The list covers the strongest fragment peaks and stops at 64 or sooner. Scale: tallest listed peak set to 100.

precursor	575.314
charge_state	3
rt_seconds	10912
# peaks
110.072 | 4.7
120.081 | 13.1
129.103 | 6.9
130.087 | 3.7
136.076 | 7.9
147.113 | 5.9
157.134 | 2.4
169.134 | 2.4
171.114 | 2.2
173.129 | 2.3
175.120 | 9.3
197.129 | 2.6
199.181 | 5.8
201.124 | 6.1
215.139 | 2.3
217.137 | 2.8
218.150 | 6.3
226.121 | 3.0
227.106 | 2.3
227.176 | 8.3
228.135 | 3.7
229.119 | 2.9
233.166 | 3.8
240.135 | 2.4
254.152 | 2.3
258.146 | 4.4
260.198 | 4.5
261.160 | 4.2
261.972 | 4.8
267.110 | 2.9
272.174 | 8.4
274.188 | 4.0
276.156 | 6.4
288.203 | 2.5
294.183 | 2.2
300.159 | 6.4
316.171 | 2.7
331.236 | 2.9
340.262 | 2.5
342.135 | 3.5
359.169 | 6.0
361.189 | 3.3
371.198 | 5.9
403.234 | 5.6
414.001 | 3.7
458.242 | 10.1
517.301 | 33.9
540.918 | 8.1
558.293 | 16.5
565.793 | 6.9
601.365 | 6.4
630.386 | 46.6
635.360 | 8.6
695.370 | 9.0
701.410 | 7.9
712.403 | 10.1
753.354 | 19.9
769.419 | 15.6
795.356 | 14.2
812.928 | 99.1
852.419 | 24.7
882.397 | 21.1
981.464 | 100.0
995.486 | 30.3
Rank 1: VSDRPPAEELLGELAK (prob. 0.99)
Modified residues: none
Chemical formula: C75H126N20O26
Theoretical neutral mass: 1722.9152 Da
Matched intensity: 57%
Bond coverage: 10 of 15
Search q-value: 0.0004
From protein: PWI domain-containing protein (BN1205_018050, B9Q643)
Residues: 739-754
Residues whose order the peaks leave open: D3-R4, P5-E8, G12-E13
Peak labels: b9 981.464, y15++ 812.928, y6 630.386, y5 517.301, b8 852.419, y14++ 769.419, b4 458.242, LL internal 227.176, y1-H2O 129.103, LGE internal 300.159, y2 218.150, y2-NH3 201.124, SDR internal 359.169, y1 147.113, LL-CO internal 199.181, y1-NH3 130.087, y3 331.236, LG internal 171.114

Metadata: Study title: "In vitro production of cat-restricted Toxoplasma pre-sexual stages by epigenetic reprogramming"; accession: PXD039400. Organisms in this study: Homo sapiens and Toxoplasma gondii RH. Conditions of this sample: strain: RH AP2XII-1 mAID / AP2XI-2 mAID; material: infected human foreskin fibroblast cells; genotype: AP2XII-1 and AP2XI-2 conditional double knockdown (auxin-inducible degron); treatment: indole-3-acetic acid (AP2 depletion); time: 48 h; medium: DMEM with 10% fetal bovine serum. The digest was prepared with trypsin. Measurements were performed with Q Exactive HF as the instrument.